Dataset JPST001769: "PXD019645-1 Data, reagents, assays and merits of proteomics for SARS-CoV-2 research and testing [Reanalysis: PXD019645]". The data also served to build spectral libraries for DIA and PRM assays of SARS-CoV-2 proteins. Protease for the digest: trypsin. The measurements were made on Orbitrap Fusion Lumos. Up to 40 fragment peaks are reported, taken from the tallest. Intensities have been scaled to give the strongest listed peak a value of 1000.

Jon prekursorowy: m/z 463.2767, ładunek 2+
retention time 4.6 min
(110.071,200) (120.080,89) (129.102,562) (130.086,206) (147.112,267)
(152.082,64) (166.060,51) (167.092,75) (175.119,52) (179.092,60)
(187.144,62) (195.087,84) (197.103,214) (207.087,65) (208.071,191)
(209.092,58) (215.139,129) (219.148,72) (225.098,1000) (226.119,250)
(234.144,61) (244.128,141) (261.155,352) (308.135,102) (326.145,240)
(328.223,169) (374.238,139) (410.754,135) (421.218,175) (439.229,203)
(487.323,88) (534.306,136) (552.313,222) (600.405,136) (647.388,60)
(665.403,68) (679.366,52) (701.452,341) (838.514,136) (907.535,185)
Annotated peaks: y1 +K at 147.112, y2 +N at 261.155, y3 +L at 374.238, y4 +L at 487.323, y5 +L at 600.405, y6 +T at 701.452, y7 +H at 838.514, b2 +SH at 225.098, b3 +T at 326.145, b4 +L at 439.229, b5 +L at 552.313, b6 +L at 665.403, y1-H2O at 129.102, y1-NH3 at 130.086, y2-NH3 at 244.128, y7-H2O^2+ at 410.754, b2-H2O at 207.087, b3-H2O at 308.135, b4-H2O at 421.218, b5-H2O at 534.306, b6-H2O at 647.388, a2 at 197.103, internal TL-CO at 187.144, internal TL at 215.139, internal TLL at 328.223, imm(H) at 110.071
Top candidate: SHTLLLNK (0.99)
Formula: C41H72N12O12 | Calculated mass: 924.5393 Da | Precursor mass error: -0.5 ppm | Order taken from the database: none